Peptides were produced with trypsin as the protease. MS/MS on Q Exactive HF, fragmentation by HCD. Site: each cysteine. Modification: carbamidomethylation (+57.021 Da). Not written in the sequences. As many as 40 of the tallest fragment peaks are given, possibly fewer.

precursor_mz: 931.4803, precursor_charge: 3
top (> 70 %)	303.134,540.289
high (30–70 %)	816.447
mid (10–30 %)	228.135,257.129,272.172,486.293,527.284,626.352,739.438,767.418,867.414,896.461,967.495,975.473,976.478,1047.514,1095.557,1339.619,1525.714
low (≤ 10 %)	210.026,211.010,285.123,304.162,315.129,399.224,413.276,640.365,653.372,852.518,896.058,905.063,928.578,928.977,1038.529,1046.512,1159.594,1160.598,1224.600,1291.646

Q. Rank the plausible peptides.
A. VQADLVLISSQLWDEGAAENLPGNPR
Assignment confidence: almost certain, 99%

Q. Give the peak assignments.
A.
540.289,y5
967.495,y9
1095.557,y11
272.172,y2
767.418,y7
896.461,y8
1339.619,y13
739.438,b7
1525.714,y14
527.284,b5
626.352,b6
228.135,b2
852.518,b8
1224.600,y12
653.372,y6
413.276,int VLIS
399.224,int ADLV
315.129,int QAD
1038.529,y10

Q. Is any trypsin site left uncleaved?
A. Zero.